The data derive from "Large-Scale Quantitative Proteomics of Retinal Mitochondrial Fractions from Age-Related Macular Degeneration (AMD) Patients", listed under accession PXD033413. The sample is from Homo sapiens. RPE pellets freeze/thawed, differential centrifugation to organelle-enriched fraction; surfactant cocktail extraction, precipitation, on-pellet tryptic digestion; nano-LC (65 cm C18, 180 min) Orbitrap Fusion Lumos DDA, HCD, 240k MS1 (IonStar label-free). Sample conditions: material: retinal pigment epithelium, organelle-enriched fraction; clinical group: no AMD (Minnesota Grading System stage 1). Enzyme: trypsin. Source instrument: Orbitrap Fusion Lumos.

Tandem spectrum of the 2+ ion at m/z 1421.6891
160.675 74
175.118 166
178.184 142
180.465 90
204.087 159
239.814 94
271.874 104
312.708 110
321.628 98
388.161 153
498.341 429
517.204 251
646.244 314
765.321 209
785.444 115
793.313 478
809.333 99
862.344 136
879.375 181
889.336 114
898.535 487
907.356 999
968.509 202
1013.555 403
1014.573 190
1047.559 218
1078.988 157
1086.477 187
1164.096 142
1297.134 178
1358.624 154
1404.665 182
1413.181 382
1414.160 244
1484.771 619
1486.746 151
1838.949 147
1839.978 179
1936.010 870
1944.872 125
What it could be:
* SYHEEFNPPKEPMKDDITGEPLIR - 99%
Modifications: none; Molecular formula: C126H192N32O41S; Precursor mass error: -0.2 ppm; Bond coverage: 12 of 23; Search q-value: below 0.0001; From protein: Adenylate kinase 2, mitochondrial (AK2, P54819); Organism: Homo sapiens; Measured neutral mass: 2841.364 Da; Residues the ladder does not order: S1-H3, P9-E11, P12-D15, T18-E20, P21-I23
Annotated peaks:
* 907.356 = b7
* 1936.010 = y17
* 1484.771 = y13
* 898.535 = y8
* 793.313 = b6
* 498.341 = y4
* 1013.555 = y9
* 1413.181 = p-NH3^2
* 646.244 = b5
* 517.204 = b4
* 765.321 = a6
* 968.509 = y17^2
* 175.118 = y1
* 388.161 = b3
* 1838.949 = y16
* 785.444 = y7
* 889.336 = b7-H2O